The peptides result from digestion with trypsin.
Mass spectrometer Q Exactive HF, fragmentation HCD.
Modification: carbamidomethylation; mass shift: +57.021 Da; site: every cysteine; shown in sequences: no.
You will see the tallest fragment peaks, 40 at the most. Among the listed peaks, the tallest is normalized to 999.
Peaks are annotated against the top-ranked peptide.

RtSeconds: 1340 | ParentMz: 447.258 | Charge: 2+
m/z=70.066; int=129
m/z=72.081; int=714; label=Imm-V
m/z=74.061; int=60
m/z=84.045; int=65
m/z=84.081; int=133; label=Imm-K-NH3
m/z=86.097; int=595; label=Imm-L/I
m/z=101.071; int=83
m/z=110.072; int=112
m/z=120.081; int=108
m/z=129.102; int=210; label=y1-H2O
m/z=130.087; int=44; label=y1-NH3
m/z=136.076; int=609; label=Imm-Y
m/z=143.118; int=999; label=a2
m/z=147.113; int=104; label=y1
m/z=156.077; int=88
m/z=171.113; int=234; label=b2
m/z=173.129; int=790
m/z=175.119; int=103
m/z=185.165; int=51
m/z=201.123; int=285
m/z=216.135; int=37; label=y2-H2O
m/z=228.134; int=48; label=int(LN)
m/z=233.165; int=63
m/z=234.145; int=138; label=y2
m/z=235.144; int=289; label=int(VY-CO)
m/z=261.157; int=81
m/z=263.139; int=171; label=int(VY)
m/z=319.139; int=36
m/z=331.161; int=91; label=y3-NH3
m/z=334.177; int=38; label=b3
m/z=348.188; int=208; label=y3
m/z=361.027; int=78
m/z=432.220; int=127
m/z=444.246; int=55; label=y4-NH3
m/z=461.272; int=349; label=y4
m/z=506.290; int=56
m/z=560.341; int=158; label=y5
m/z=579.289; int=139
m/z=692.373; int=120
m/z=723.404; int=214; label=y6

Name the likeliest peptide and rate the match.
1. AVYVLNSK (prob. 99%)